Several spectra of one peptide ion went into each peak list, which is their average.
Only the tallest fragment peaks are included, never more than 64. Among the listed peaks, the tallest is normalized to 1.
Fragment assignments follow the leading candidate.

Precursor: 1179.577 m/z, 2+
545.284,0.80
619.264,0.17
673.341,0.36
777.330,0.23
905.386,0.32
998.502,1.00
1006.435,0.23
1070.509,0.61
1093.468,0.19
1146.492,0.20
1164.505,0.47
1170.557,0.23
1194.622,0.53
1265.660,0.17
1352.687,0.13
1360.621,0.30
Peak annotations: y5 545.284; y6 673.341; y9 998.502; y11 1194.622; y12 1265.660; y13 1352.687; y21++ 1070.509; b6 619.264; b8 777.330; b9 905.386; b10 1006.435; b11 1093.468; b12 1164.505; b14 1360.621; b12-H2O 1146.492; precursor-H2O++ 1170.557
Matches: {"FAPTDSSAQTSAPVPEVQPSDVK": "90%"}
PTMs: none
Formula: C102H160N26O38
Calculated mass: 2357.1387 Da
Matched intensity: 100%

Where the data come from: The sample analysed here came from Zea mays. Fragmentation was carried out by CID.